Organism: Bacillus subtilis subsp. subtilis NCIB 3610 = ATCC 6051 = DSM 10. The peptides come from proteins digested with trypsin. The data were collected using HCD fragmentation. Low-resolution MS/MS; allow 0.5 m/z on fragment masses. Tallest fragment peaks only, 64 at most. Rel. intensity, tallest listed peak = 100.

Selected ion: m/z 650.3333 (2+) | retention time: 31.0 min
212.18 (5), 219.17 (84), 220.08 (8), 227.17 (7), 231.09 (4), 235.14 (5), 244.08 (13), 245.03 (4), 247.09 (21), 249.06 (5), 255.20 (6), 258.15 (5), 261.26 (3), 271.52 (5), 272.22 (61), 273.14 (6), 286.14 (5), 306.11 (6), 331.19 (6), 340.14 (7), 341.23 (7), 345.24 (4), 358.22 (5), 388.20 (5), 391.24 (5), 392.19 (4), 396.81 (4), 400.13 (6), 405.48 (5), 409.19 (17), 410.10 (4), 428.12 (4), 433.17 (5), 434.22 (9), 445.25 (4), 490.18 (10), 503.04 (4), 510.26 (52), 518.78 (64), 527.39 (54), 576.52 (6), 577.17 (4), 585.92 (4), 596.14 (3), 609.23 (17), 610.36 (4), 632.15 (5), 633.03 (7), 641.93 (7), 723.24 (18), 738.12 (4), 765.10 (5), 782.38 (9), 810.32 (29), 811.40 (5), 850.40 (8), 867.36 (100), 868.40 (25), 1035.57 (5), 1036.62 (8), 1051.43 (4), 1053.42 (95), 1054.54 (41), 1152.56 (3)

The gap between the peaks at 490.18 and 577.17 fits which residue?
The separation is 86.99, consistent with serine (S) at residue mass 87.03.

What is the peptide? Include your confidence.
FVWGSNVTHPR
Certainty: 0.99

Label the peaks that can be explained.
mz,ion
867.36,y8
1053.42,y9
219.17,a2
272.22,y2
527.39,y9^2
510.26,y4
1054.54,y9 iso1
810.32,y7
868.40,y8 iso1
247.09,b2
723.24,y6
409.19,y3
609.23,y5
490.18,b4
434.22,y8^2
850.40,y8-NH3
391.24,y3-H2O
433.17,b3
811.40,y7 iso1
577.17,b5
410.10,y3 iso1
610.36,y5 iso1
1152.56,y10

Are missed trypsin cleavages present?
None.

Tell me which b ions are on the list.
b2, b3, b4 and b5.

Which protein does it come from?
Probable NADH-dependent butanol dehydrogenase 2 (yugK, O05240), residues 161 to 171.

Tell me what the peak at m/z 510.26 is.
The identity of the m/z 510.26 peak is y4: the last 4 residues (THPR), charge 1+.